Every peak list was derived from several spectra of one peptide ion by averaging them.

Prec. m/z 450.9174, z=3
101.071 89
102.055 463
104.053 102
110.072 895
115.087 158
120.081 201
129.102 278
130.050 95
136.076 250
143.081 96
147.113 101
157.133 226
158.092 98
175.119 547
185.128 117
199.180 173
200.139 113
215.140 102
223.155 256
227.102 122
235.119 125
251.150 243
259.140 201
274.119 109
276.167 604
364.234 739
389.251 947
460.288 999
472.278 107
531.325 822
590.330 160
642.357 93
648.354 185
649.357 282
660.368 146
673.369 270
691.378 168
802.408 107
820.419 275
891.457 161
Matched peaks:
102.055	Imm-E
110.072	Imm-H
115.087	AA-CO internal
143.081	AA internal
157.133	AL-CO internal
158.092	y1-NH3
175.119	y1
185.128	AL internal
199.180	a2
215.140	LT internal
223.155	LH-CO internal
227.102	PE internal
235.119	HP internal
251.150	LH internal
259.140	y2-NH3
276.167	y2
364.234	b3
389.251	y3
460.288	y4
531.325	y5
590.330	b5
642.357	y6-H2O
660.368	y6
673.369	b6-H2O
691.378	b6
802.408	b7-H2O
820.419	b7
891.457	b8
First choice: LLHPETEAALTR
Est. probability: 99%
Modifications: none | Formula: C59H99N17O19 | Matched intensity: 83% | Protein's organism: Escherichia coli | Stretches of unproven order: L1-H3, P4-E5

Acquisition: This sample is of Escherichia coli origin. Dissociation method: HCD.